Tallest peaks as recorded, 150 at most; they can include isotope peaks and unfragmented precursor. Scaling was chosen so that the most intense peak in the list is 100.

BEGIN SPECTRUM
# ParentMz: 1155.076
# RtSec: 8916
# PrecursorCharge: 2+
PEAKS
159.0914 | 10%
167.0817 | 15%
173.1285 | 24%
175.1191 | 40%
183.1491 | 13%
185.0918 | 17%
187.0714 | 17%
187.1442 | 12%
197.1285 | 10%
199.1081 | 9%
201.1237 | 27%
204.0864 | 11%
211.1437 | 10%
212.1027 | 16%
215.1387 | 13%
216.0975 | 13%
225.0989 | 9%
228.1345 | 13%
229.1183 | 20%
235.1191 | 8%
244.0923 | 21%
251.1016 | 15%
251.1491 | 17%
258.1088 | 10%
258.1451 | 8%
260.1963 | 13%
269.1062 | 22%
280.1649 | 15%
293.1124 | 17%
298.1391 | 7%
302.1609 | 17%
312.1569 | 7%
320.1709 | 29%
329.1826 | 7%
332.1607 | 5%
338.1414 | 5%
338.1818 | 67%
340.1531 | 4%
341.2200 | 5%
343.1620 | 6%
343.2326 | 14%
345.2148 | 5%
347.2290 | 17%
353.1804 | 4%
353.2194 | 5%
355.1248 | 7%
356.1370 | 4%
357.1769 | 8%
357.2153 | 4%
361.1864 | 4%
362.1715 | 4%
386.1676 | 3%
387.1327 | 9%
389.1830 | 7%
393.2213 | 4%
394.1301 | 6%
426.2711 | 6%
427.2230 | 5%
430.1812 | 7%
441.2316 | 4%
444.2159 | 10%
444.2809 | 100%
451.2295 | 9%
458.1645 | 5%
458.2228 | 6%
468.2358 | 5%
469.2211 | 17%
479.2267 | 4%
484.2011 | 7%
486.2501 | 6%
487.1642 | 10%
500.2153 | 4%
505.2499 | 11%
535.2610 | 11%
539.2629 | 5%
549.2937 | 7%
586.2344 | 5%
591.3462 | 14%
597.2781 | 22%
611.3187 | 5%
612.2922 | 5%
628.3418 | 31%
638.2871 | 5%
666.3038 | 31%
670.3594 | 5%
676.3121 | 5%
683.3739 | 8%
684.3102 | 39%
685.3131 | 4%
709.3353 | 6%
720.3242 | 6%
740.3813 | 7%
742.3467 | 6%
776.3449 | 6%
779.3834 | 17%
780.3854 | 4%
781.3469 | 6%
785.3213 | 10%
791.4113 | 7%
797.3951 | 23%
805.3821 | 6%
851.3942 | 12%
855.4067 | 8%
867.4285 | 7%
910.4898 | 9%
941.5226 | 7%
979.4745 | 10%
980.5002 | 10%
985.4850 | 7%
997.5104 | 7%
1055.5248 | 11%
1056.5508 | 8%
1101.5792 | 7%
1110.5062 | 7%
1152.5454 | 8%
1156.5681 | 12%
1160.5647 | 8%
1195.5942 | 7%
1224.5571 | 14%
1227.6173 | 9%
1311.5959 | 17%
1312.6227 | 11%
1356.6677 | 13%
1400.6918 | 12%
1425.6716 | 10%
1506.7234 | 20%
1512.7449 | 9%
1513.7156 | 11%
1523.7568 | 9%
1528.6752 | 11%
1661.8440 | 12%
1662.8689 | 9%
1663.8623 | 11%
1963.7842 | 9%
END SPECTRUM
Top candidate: LSHMQSILSEQDFTTFPSLK
Assignment confidence: 0.99
Molecular formula: C103H161N25O33S
Calculated monoisotopic mass: 2308.1409 Da
Explained intensity: 34%
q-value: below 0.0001
Species: Schistosoma mansoni
Measured neutral mass: 2308.137 Da
Fragment assignments: 173.1285: a2; 201.1237: b2; 260.1963: y2; 320.1709: b3-H2O; 329.1826: int(QSI); 332.1607: int(FPS); 338.1818: b3; 347.2290: y3; 356.1370: int(SHM); 426.2711: y4-H2O; 444.2809: y4; 458.2228: int(LSEQ); 469.2211: b4; 591.3462: y5; 597.2781: b5; 666.3038: b6-H2O; 676.3121: b12-H2O²⁺; 684.3102: b6; 685.3131: b6 isotope; 779.3834: b7-H2O; 780.3854: b7-H2O isotope; 797.3951: b7; 851.3942: b15-NH3²⁺; 910.4898: b8; 997.5104: b9; 1055.5248: y9; 1312.6227: y11; 1512.7449: y13

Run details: Sampled organism(s): Schistosoma mansoni. Proteins were cut into peptides with trypsin.